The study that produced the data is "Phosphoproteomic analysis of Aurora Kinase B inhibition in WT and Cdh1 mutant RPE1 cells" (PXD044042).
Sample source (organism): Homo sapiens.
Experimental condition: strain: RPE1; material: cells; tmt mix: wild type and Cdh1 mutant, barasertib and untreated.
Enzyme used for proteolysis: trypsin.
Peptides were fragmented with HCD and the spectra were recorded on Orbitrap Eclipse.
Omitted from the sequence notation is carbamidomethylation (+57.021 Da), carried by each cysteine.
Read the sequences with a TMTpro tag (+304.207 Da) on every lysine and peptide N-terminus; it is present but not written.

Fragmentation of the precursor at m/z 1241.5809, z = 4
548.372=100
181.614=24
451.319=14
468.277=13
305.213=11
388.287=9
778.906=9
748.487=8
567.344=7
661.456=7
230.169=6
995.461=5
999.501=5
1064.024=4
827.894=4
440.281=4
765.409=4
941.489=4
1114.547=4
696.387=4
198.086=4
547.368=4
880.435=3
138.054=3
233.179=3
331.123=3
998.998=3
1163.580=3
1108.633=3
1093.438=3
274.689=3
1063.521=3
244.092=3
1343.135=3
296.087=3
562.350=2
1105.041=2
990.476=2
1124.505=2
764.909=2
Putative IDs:
- YVES(+79.97)DDEKPLDDETVNEDASNENSENDITMQSLPK (0.99)
Elemental formula: C186[13C]21H328N45[15N]6O84PS
Calculated monoisotopic mass: 4962.2947 Da
Precursor mass error: -0.0 ppm
Matched intensity: 78%
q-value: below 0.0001
Residues whose order the peaks leave open: S4-D6, E7-K8, P9-D11, D12-I28, T29-Q31
Fragment assignments: 244.092 int NE, 274.689 y2++, 305.213 tag ion, 331.123 int SNE, 440.281 a1, 451.319 y1, 468.277 b1, 548.372 y2, 562.350 int EK, 567.344 b2, 661.456 y3, 696.387 b3, 748.487 y4, 765.409 b4-H3PO4, 778.906 b8-H3PO4++, 827.894 b8++, 880.435 b5-H3PO4, 941.489 b11-H3PO4++, 990.476 b11++, 995.461 b6-H3PO4, 998.998 b12-H3PO4++, 999.501 b12-H3PO4++ 13C, 1063.521 b13-H3PO4++, 1064.024 b13-H3PO4++ 13C, 1093.438 b6, 1108.633 y7, 1124.505 b7-H3PO4, 1163.580 b15-H3PO4++